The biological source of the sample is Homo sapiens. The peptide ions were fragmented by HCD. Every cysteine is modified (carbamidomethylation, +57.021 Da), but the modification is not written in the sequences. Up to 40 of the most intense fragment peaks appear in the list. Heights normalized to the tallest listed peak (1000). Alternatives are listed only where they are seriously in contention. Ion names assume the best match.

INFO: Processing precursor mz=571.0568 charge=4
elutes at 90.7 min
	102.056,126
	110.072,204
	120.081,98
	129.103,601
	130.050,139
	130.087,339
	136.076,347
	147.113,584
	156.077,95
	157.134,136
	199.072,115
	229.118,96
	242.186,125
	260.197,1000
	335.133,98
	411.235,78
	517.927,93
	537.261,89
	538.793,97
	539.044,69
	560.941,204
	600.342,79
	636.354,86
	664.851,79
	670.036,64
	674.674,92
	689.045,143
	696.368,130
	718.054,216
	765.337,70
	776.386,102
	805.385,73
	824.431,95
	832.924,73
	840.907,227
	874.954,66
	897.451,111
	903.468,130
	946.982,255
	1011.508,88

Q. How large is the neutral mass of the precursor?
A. M = (m/z − 1.00728) × 4 = 2280.198 Da.

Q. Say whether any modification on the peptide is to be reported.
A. Yes, the peptide carries acetylation on the N-terminus.

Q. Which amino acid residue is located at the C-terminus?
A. It is lysine (K).

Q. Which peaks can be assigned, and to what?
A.
260.197  y2
129.103  y1-H2O
147.113  y1
130.087  y1-NH3
840.907  b15^2
718.054  y19^3
560.941  b15^3
110.072  imm H
689.045  y18^3
130.050  b1
102.056  a1
242.186  y2-H2O
199.072  b2-H2O
897.451  b16^2
538.793  y19^4
229.118  int LD
674.674  b18^3
537.261  b14^3
1011.508  b18^2
636.354  y16^3
600.342  y10^2
805.385  b14^2
539.044  y19^4 13C
670.036  y17^3

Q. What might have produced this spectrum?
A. [Acetyl]-SSGTHRLTAEERNQAILDLK, 99%